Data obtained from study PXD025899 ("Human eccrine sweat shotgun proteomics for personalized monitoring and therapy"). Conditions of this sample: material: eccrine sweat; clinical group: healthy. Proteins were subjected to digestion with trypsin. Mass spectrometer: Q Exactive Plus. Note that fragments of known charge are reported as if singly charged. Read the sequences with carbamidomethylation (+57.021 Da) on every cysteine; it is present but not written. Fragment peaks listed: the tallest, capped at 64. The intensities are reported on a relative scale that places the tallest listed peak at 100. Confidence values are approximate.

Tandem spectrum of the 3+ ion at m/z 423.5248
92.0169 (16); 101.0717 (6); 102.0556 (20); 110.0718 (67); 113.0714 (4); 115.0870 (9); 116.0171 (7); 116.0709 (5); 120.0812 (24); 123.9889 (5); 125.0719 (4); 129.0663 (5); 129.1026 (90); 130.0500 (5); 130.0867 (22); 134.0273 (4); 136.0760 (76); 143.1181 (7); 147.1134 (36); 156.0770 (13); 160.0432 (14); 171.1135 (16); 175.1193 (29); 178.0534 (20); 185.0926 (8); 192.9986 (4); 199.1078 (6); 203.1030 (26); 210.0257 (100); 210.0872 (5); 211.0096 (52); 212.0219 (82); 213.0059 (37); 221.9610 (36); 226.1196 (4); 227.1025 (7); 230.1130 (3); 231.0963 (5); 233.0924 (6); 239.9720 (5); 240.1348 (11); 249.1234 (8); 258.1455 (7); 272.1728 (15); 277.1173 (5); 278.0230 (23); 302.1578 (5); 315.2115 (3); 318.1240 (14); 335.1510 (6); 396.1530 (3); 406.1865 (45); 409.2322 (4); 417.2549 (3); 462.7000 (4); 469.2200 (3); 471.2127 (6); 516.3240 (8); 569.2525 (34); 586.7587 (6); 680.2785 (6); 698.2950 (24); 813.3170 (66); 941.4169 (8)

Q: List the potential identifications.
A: PTEKDEYACR, firm, 99%

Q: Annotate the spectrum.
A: 102.0556 Imm-E, 136.0760 Imm-Y, 171.1135 a2, 175.1193 y1, 199.1078 b2, 318.1240 y2-NH3, 335.1510 y2, 406.1865 y3, 462.7000 y7-NH3^2, 471.2127 y7^2, 569.2525 y4, 680.2785 y5-H2O, 698.2950 y5, 813.3170 y6, 941.4169 y7